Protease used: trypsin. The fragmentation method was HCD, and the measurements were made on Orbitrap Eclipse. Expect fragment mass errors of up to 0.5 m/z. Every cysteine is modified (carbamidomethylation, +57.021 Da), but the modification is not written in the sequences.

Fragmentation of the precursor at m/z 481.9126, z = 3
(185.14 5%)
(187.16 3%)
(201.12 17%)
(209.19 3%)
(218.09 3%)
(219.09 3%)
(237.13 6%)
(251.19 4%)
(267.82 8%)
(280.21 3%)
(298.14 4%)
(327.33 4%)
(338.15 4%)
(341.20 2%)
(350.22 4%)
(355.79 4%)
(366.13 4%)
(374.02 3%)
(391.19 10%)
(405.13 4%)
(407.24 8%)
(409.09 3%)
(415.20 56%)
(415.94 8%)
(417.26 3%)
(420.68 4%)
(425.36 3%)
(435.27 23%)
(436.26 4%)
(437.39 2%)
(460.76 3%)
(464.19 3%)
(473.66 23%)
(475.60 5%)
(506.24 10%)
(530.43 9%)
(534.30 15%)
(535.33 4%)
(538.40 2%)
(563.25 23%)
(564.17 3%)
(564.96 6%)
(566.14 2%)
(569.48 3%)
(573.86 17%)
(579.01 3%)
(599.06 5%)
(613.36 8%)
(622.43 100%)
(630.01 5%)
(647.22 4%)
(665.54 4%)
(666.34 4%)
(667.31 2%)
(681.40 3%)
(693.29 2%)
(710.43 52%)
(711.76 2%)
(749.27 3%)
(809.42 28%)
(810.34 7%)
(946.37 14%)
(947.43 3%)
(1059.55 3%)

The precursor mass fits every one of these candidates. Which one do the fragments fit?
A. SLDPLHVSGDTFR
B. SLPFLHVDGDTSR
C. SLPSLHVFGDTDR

Answer: C

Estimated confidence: near certain
Ions assigned: 201.12 = b2 | 280.21 = b3-H2O | 298.14 = b3 | 355.79 = y6 2+ | 391.19 = y3 | 415.20 = y11 3+ | 473.66 = y8 2+ | 506.24 = y4 | 530.43 = y9 2+ | 563.25 = y5 | 564.17 = y5 13C | 573.86 = y10 2+ | 613.36 = y11-H2O 2+ | 622.43 = y11 2+ | 710.43 = y6 | 809.42 = y7 | 810.34 = y7 13C | 946.37 = y8 | 947.43 = y8 13C | 1059.55 = y9